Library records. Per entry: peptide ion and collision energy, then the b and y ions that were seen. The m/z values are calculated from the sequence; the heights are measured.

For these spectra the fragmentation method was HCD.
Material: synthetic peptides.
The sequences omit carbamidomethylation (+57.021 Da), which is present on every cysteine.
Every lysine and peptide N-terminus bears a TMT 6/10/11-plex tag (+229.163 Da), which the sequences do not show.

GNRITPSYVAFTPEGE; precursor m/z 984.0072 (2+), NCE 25
431.18   100.0% "y4"
768.92   91.0% "b12^2+"
718.40   31.0% "b11^2+"
881.97   31.0% "b14^2+"
532.22   27.0% "y5"
644.86   16.0% "b10^2+"
910.48   12.0% "b15^2+"
1536.84   11.0% "b12"
771.47   9.0% "b5"
1217.68   8.0% "b9"
609.35   7.0% "b9^2+"
1435.79   6.0% "b11"
750.33   5.0% "y7"
1288.72   5.0% "b10"
679.29   3.0% "y6"
1118.62   3.0% "b8"
334.12   2.0% "y3"
670.42   2.0% "b4"
849.40   2.0% "y8"
557.34   1.0% "b3"
559.81   1.0% "b8^2+"
817.45   1.0% "b13^2+"

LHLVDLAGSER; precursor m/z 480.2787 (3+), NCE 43
480.31   100.0% "b2"
343.25   58.0% "b1"
240.66   22.0% "b2^2+"
519.25   20.0% "y5"
175.12   19.0% "y1"
632.34   19.0% "y6"
448.22   15.0% "y4"
747.36   13.0% "y7"
404.25   10.0% "b5^2+"
593.40   10.0% "b3"
297.20   7.0% "b3^2+"
846.43   4.0% "y8"
807.49   3.0% "b5"
304.16   2.0% "y2"
391.19   2.0% "y3"
346.74   1.0% "b4^2+"

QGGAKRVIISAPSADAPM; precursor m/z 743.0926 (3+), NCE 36
247.11   100.0% "y2"
955.56   64.0% "b15^2+"
770.49   12.0% "b11^2+"
734.97   9.0% "b10^2+"
991.08   9.0% "b16^2+"
634.91   6.0% "b8^2+"
691.46   6.0% "b9^2+"
862.53   6.0% "b13^2+"
318.15   4.0% "y3"
358.23   4.0% "b1"
898.05   3.0% "b14^2+"
150.06   2.0% "y1"
528.84   2.0% "b6^2+"
578.37   2.0% "b7^2+"
878.50   2.0% "y15^2+"
819.02   1.0% "b12^2+"